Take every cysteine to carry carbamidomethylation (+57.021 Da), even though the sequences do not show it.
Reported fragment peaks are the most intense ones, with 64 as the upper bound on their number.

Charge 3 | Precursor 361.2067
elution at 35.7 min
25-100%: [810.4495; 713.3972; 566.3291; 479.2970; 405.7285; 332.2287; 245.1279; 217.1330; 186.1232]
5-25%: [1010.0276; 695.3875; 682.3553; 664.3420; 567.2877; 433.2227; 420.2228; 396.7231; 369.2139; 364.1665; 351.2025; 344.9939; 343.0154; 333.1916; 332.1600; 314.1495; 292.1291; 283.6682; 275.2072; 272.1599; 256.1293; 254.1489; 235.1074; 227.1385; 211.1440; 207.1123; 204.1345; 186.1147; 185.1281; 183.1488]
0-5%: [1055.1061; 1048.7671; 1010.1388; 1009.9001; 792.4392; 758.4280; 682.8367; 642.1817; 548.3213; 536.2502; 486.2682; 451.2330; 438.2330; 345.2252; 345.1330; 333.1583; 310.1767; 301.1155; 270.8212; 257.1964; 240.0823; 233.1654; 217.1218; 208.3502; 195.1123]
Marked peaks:
275.2072 → y2
332.2287 → y3
479.2970 → y4
566.3291 → y5
283.6682 → y5++
713.3972 → y6
810.4495 → y7
405.7285 → y7++
270.8212 → y7+++
272.1599 → b3
369.2139 → b4
257.1964 → y2-H2O
548.3213 → y5-H2O
695.3875 → y6-H2O
792.4392 → y7-H2O
396.7231 → y7-H2O++
254.1489 → b3-H2O
351.2025 → b4-H2O
183.1488 → internal LP-CO
185.1281 → internal AL
186.1232 → internal GK
207.1123 → internal FS-CO
211.1440 → internal LP
217.1330 → internal PF-CO
235.1074 → internal FS
245.1279 → internal PF
292.1291 → internal SFG
314.1495 → internal PFS-H2O
332.1600 → internal PFS
333.1916 → internal FGK
420.2228 → internal SFGK
536.2502 → internal PFSFG
664.3420 → internal PFSFGK
Proposed peptides:
#1 SALPFSFGKK, confident
PTMs: none; Elemental formula: C52H80N12O13; Calculated mass: 1080.5968 Da; Explained intensity: 84%; Backbone bonds with an ion: 6 of 9; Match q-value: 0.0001; Protein: Meiotic expression up-regulated protein 6 PH domain-containing protein (CTHT_0073550, G0SHV9); Position in protein: 467-476; Neutral mass: 1080.598 Da; Residues the ladder does not order: S1-L3

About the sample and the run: The material is from Thermochaetoides thermophila. Recorded for this sample: material: purified mitochondrial complex I. Protease: trypsin. MS/MS on Orbitrap Fusion Lumos, fragmentation by HCD.